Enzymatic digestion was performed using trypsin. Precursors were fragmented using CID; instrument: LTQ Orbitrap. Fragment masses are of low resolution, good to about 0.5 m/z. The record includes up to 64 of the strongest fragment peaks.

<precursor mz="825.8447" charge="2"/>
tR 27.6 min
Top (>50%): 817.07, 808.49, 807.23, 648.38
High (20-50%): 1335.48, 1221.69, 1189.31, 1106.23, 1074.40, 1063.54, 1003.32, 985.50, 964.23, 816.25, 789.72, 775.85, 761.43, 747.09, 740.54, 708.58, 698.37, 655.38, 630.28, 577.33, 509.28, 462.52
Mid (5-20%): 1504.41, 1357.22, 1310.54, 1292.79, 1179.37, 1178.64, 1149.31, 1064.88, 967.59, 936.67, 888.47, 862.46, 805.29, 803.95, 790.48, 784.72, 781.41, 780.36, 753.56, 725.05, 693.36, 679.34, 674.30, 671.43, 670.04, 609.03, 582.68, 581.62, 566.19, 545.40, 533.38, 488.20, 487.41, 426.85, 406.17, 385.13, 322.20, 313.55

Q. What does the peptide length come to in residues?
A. 14 amino acid residues.

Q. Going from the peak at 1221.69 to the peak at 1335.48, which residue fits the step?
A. A residue mass of 114.04, that of asparagine (N), matches the observed gap of 113.79.

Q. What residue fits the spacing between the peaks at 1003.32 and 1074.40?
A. The two peaks differ by 71.08; this matches alanine (A), residue mass 71.04.

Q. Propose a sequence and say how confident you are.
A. DSLNDEDDVADWEK (99%)

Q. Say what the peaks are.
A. 577.33 is y4 | 648.38 is y5 +A | 862.46 is y7 +DV | 1106.23 is y9 +ED | 1221.69 is y10 +D | 1335.48 is y11 +N | 725.05 is y12++ +L | 674.30 is b6 | 1003.32 is b9 +DDV | 1074.40 is b10 +A | 1189.31 is b11 +D | 1504.41 is b13 +WE | 630.28 is y5-H2O | 985.50 is b9-H2O | 817.07 is prec-H2O++